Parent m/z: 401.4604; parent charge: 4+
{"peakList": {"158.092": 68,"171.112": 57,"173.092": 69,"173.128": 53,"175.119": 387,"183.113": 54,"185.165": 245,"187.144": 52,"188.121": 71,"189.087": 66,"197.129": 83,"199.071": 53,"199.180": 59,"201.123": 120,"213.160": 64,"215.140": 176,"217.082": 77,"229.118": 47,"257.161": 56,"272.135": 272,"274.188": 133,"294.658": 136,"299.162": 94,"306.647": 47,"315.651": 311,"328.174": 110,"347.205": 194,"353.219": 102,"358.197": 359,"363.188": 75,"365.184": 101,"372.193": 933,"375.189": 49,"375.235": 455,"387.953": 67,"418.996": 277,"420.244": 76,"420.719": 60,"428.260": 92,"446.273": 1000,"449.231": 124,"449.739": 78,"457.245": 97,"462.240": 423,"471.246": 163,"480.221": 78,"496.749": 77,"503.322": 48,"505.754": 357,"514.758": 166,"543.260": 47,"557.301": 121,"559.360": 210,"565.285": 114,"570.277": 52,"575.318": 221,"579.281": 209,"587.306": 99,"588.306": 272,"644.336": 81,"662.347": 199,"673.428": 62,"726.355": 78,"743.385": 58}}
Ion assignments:
- y1, 175.119
- y2, 274.188
- y3, 375.235
- y3++, 188.121
- y4, 446.273
- y5, 575.318
- y6, 662.347
- b4, 543.260
- b4++, 272.135
- b5++, 315.651
- b6, 743.385
- b6++, 372.193
- b7++, 420.719
- b8++, 471.246
- b9++, 514.758
- b10++, 579.281
- y1-NH3, 158.092
- y2-NH3, 257.161
- y4-H2O, 428.260
- y5-H2O, 557.301
- y6-H2O, 644.336
- b5-H2O++, 306.647
- b6-NH3, 726.355
- b6-H2O++, 363.188
- b8-H2O++, 462.240
- b9-H2O++, 505.754
- b10-H2O++, 570.277
- internal AT, 173.092
- internal SL-CO, 173.128
- internal SL-H2O, 183.113
- internal TS, 189.087
- internal SE-H2O, 199.071
- internal SL, 201.123
- internal SE, 217.082
Best match: RRDDSLPTSEATVR
Match probability: 99%
Alternatives: none close
Chemical formula: C64H111N23O25; Matched intensity: 65%; Backbone bonds with an ion: 10 of 13; Taxon: Aquifex aeolicus; Measured neutral mass: 1601.812 Da; Order not fixed by the main ion series: R1-D4

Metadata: Organism(s): Aquifex aeolicus. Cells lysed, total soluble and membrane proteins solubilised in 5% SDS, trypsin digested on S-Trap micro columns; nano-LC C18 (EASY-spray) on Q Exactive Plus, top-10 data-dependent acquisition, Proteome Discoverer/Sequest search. Experimental condition: strain: VF5; material: cells; medium: SME mineral medium with H2/CO2 and thiosulfate; time: late exponential phase; extract: soluble fraction. The peptides result from digestion with trypsin. Spectra were acquired by HCD fragmentation.